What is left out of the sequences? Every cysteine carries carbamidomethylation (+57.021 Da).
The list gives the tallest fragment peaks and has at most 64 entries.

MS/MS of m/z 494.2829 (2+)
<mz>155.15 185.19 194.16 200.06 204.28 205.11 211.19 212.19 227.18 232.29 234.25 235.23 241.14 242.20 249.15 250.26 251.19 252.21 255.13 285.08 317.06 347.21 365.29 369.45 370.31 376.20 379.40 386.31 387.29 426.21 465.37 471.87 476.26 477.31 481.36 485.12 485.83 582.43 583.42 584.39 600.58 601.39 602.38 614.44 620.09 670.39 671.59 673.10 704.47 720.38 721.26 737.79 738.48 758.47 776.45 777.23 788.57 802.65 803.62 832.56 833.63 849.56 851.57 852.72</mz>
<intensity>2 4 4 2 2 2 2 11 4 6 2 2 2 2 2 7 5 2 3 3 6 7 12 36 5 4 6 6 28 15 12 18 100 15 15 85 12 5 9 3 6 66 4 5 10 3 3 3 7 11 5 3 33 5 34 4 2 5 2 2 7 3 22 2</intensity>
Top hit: K[Label:13C(6)15N(2)]LHPYEGK[Label:13C(6)15N(2)] [0.99]
Matched intensity: 54%; Cleavages seen: 5 of 7; Protein's organism: Staphylococcus aureus
What each peak is: y1 at 155.15 | y2 at 212.19 | y5 at 601.39 | y6 at 738.48 | y7 at 851.57 | y7 2+ at 426.21 | b2 at 250.26 | b3 at 387.29 | b6 at 776.45 | y2-H2O at 194.16 | y5-H2O at 583.42 | y6-H2O at 720.38 | b2-H2O at 232.29 | b6-H2O at 758.47 | b3-H2O or y6 2+ at 369.45 | precursor-H2O 2+ at 485.12 | y5 isotope at 602.38 | y6-H2O isotope at 721.26 | y7 isotope at 852.72

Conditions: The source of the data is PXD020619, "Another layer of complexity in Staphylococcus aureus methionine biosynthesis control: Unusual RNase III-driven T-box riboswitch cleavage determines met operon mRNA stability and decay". The sample analysed here came from Staphylococcus aureus subsp. aureus str. Newman. Experimental condition: strain: Newman; material: cells; medium: chemically defined medium without methionine; treatment: methionine addition after methionine deprivation; dose: 10 mM methionine. enzyme=trypsin. Fragment tolerance: 0.5 m/z.